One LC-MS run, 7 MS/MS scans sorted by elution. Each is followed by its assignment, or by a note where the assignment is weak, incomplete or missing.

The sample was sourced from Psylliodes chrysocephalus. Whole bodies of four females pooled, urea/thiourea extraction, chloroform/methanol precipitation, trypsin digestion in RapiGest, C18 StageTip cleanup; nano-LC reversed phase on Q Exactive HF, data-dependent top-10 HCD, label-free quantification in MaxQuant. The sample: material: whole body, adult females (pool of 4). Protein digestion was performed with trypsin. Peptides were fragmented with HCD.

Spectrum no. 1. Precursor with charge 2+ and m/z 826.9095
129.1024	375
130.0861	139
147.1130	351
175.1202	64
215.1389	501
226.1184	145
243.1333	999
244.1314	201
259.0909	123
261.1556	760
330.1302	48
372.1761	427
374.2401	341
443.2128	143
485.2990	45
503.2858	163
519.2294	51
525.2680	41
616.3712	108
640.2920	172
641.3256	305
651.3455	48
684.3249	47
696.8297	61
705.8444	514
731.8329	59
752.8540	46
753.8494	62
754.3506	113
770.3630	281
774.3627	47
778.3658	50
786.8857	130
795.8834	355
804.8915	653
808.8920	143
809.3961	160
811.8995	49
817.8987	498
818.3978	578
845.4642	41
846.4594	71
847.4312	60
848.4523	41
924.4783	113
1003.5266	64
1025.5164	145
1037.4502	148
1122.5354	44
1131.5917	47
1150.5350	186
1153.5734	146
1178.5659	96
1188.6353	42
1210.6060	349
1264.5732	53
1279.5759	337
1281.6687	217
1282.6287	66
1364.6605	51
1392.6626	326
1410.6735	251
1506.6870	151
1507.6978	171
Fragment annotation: no assignments
Best match: no confident match

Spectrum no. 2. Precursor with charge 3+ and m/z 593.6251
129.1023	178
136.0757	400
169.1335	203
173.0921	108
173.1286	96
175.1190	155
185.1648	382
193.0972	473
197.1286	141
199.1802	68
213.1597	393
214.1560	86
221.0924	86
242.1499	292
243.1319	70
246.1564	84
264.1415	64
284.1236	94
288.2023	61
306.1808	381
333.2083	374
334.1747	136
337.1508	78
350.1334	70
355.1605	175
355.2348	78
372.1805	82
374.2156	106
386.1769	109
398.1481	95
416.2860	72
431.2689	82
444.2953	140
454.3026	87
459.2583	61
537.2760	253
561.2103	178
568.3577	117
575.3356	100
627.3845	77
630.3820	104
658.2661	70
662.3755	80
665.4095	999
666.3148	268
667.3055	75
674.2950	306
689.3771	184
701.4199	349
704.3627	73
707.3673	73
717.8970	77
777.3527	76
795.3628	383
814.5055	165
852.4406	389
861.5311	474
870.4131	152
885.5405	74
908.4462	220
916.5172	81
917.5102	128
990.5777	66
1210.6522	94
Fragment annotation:
| m/z | ion |
|---|---|
| 175.1190 | y1 +R |
| 246.1564 | y2 +A |
| 374.2156 | y3 +Q |
| 537.2760 | y4 +Y |
| 666.3148 | y5 +E |
| 795.3628 | y6 +E |
| 908.4462 | y7 +L |
| 398.1481 | b3 +MEH |
| 561.2103 | b4 +Y |
| 674.2950 | b5 +I |
| 386.1769 | b6++ +P |
| 870.4131 | b7 +V |
| 777.3527 | y6-H2O |
| 136.0757 | imm(Y) |
Best match: MEHYIPVLEEYQAR with an M+1 precursor
Estimated confidence: near certain, 99%
Mods: none; Monoisotopic mass: 1776.8505 Da; Share of listed intensity explained: 25%; Species: Psylliodes chrysocephalus

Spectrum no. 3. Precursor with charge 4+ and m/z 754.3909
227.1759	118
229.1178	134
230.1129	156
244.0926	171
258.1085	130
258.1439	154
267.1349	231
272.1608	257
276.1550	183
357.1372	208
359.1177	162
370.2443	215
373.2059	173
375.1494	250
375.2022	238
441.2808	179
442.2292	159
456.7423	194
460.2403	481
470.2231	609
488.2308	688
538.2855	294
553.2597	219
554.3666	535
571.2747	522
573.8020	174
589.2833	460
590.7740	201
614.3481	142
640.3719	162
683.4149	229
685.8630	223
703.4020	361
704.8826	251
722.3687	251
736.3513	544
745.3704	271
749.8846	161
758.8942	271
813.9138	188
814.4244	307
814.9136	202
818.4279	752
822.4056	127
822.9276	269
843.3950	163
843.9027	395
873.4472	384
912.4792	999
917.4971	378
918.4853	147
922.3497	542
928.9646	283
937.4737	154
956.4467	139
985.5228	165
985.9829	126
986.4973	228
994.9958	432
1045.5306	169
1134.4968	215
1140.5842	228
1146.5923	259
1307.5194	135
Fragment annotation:
| m/z | ion |
|---|---|
| 276.1550 | y2 +EK |
| 703.4020 | y6 |
| 818.4279 | y7 +N[Deamidated] |
| 917.4971 | y8 +V |
| 1146.5923 | y10 +TQ |
| 573.8020 | y10++ |
| 758.8942 | y13++ +EQL |
| 822.9276 | y14++ +Q |
| 873.4472 | y15++ +T |
| 937.4737 | y16++ +Q |
| 994.9958 | y17++ +D |
| 370.2443 | b3 +KIQ |
| 441.2808 | b4 +A |
| 554.3666 | b5 +I |
| 683.4149 | b6 +E |
| 912.4792 | b8 +ND |
| 456.7423 | b8++ |
| 1140.5842 | b10 +LD |
| 813.9138 | b14++ |
| 258.1439 | y2-H2O |
| 685.8630 | y12-NH3++ |
| 814.4244 | y14-NH3++ |
| 928.9646 | y16-NH3++ |
| 985.9829 | y17-H2O++ |
| 986.4973 | y17-NH3++ |
| 749.8846 | parent-NH3++++ |
| 229.1178 | int(DL) |
| 230.1129 | int(QT) |
| 244.0926 | int(EN) |
| 258.1085 | int(QE) |
| 359.1177 | int(END) |
| 442.2292 | int(QAIE) |
Best match: KIQAIENDLDQTQEQLTQVN[Deamidated]GKLEEK with an M+1 precursor
Estimated confidence: very likely, 90%
Mods: deamidation on N20; Monoisotopic mass: 3012.5251 Da; Share of listed intensity explained: 49%; Species: Psylliodes chrysocephalus

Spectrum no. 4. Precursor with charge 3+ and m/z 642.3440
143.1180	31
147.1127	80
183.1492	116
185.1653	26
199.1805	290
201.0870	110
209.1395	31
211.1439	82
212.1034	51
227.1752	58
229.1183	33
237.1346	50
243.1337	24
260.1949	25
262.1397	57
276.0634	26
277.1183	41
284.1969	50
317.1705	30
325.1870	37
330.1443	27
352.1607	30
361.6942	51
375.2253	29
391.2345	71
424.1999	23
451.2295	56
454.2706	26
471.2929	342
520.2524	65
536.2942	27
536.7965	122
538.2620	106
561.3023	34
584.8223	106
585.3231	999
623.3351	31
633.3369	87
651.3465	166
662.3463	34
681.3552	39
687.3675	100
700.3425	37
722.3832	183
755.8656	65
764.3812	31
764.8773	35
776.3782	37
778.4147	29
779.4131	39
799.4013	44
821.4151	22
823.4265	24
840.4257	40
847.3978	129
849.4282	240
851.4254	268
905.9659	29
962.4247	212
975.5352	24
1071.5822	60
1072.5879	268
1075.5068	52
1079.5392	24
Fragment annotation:
| m/z | ion |
|---|---|
| 147.1127 | y1 +K |
| 262.1397 | y2 +D |
| 375.2253 | y3 +I |
| 561.3023 | y4 +W |
| 662.3463 | y5 +T |
| 799.4013 | y6 +H |
| 700.3425 | y11++ |
| 764.3812 | y12++ +Q |
| 849.4282 | y14++ +GL |
| 905.9659 | y15++ +I |
| 227.1752 | b2 +LI |
| 284.1969 | b3 +G |
| 755.8656 | y12-NH3++ |
| 840.4257 | y14-H2O++ |
| 623.3351 | b6-NH3 |
| 823.4265 | b14-NH3++ |
| 199.1805 | a2 |
| 764.8773 | y12++ iso1 |
Best match: LIGLQDEDKLHTWIDK with an M+1 precursor
Estimated confidence: near certain, 99%
Mods: none; Monoisotopic mass: 1923.0102 Da; Share of listed intensity explained: 21%; Species: Psylliodes chrysocephalus

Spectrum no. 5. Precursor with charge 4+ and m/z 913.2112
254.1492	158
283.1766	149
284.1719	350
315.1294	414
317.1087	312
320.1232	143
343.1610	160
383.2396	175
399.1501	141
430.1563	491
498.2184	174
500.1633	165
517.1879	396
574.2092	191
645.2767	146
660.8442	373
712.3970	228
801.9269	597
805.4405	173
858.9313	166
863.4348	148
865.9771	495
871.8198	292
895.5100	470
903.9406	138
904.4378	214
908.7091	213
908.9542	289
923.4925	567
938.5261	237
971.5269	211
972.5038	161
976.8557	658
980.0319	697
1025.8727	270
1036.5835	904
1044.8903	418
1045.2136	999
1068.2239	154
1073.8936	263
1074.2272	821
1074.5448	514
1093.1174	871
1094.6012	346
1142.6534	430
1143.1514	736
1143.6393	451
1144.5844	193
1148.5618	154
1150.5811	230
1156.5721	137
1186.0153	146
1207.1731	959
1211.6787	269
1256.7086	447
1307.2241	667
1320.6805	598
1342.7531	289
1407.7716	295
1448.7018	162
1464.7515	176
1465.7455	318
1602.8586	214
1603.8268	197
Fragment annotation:
| m/z | ion |
|---|---|
| 284.1719 | y2 +HK |
| 383.2396 | y3 +V |
| 712.3970 | y6 +VTE |
| 1094.6012 | y10 |
| 1320.6805 | y12 +PE |
| 660.8442 | y12++ |
| 1602.8586 | y15 +PGK |
| 801.9269 | y15++ |
| 865.9771 | y16++ +K |
| 923.4925 | y17++ +D |
| 980.0319 | y18++ +L |
| 1036.5835 | y19++ +I |
| 1093.1174 | y20++ +I |
| 1142.6534 | y21++ +V |
| 1207.1731 | y22++ +E |
| 1256.7086 | y23++ +V |
| 1307.2241 | y24++ +T |
| 871.8198 | y24+++ |
| 1342.7531 | y25++ +A |
| 895.5100 | y25+++ |
| 938.5261 | y26+++ +E |
| 976.8557 | y27+++ +D |
| 1025.8727 | y28+++ +F |
| 1044.8903 | y29+++ +G |
| 1073.8936 | y30+++ +S |
| 315.1294 | b3 +AEN |
| 430.1563 | b4 +D |
| 517.1879 | b5 +S |
| 574.2092 | b6 +G |
| 971.5269 | y18-NH3++ |
| 500.1633 | b5-NH3 |
| 1156.5721 | b22-NH3++ |
| 908.7091 | parent-NH3++++ |
| 283.1766 | int(KPG) |
| 317.1087 | int(NDS) |
| 320.1232 | int(GFD) |
| 908.9542 | parent-NH3++++ iso1 |
| 1074.2272 | y30+++ iso1 |
| 1143.1514 | y21++ iso1 |
Best match: AENDSGFDEATVEVIILDKPGKPEGPLDVTEVHK with an M+1 precursor
Estimated confidence: near certain, 99%
Mods: none; Monoisotopic mass: 3647.8207 Da; Share of listed intensity explained: 73%; Species: Psylliodes chrysocephalus

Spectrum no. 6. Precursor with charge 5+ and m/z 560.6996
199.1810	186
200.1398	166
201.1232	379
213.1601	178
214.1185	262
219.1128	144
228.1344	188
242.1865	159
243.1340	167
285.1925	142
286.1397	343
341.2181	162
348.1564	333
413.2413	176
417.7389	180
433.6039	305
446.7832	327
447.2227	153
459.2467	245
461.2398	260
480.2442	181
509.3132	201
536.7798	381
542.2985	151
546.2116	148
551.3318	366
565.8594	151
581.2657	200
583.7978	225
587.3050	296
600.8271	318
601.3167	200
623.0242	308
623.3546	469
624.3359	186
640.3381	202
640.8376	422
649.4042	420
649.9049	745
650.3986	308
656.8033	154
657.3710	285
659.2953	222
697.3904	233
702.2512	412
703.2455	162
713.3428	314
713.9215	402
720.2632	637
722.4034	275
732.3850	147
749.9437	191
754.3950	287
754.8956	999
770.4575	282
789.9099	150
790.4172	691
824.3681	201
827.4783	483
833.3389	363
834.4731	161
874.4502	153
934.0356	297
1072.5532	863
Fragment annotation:
| m/z | ion |
|---|---|
| 459.2467 | y3 +FHR |
| 587.3050 | y4 +Q |
| 874.4502 | y7 +SSL |
| 1072.5532 | y9 +PT |
| 536.7798 | y9++ |
| 600.8271 | y10++ +K |
| 657.3710 | y11++ +L |
| 713.9215 | y12++ +L |
| 770.4575 | y13++ +L |
| 827.4783 | y14++ +N |
| 934.0356 | y17++ +GGV |
| 623.0242 | y17+++ |
| 720.2632 | b7 |
| 833.3389 | b8 +I |
| 702.2512 | b7-H2O |
| 703.2455 | b7-NH3 |
| 214.1185 | int(VGG) |
| 286.1397 | int(PTS) |
| 341.2181 | int(NLL) |
| 623.3546 | y17+++ iso1 |
Best match: TGQC[Carbamidomethyl]DSAIVGGVNLLLKPTSSLQFHR with an M+1 precursor
Estimated confidence: very likely, 90%
Mods: carbamidomethylation on C4; Monoisotopic mass: 2797.4545 Da; Share of listed intensity explained: 38%; Species: Psylliodes chrysocephalus

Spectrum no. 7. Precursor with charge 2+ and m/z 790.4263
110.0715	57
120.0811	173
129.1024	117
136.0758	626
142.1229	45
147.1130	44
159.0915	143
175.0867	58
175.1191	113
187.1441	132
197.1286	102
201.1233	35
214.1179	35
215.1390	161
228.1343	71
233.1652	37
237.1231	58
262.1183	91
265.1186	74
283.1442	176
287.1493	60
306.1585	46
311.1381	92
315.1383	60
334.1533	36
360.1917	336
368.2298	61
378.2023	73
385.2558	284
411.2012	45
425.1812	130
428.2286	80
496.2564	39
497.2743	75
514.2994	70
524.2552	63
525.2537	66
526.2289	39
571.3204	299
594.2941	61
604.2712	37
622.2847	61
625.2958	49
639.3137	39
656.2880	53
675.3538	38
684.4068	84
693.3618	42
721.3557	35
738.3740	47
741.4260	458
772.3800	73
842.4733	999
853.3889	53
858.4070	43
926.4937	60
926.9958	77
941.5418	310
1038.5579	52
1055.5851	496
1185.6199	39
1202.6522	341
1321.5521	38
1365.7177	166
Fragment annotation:
| m/z | ion |
|---|---|
| 385.2558 | y3 +PVR[Methyl] |
| 514.2994 | y4 +E |
| 571.3204 | y5 +G |
| 684.4068 | y6 +L |
| 741.4260 | y7 +G |
| 842.4733 | y8 +T |
| 941.5418 | y9 +V |
| 1055.5851 | y10 +N |
| 1202.6522 | y11 +F |
| 1365.7177 | y12 +Y |
| 215.1390 | b2 +LT |
| 378.2023 | b3 +Y |
| 639.3137 | b5 +FN |
| 368.2298 | y3-NH3 |
| 497.2743 | y4-NH3 |
| 1038.5579 | y10-NH3 |
| 1185.6199 | y11-NH3 |
| 197.1286 | b2-H2O |
| 360.1917 | b3-H2O |
| 622.2847 | b5-NH3 |
| 721.3557 | b6-NH3 |
| 187.1441 | a2 |
| 201.1233 | int(VT) |
| 214.1179 | int(NV) |
| 228.1343 | int(GLG) |
| 237.1231 | int(TY-CO) |
| 262.1183 | int(FN) |
| 265.1186 | int(TY) |
| 283.1442 | int(YF-CO) |
| 311.1381 | int(YF) |
| 425.1812 | int(YFN) |
| 526.2289 | int(TYFN) |
| 120.0811 | imm(F) |
| 136.0758 | imm(Y) |
Best match: LTYFNVTGLGEPVR[Methyl]
Estimated confidence: long shot, 35%
Other possibilities: LTYFNVTGLGE[Methyl]PVR (long shot, 5%); other (toss-up, 60%)
Localization is not certain.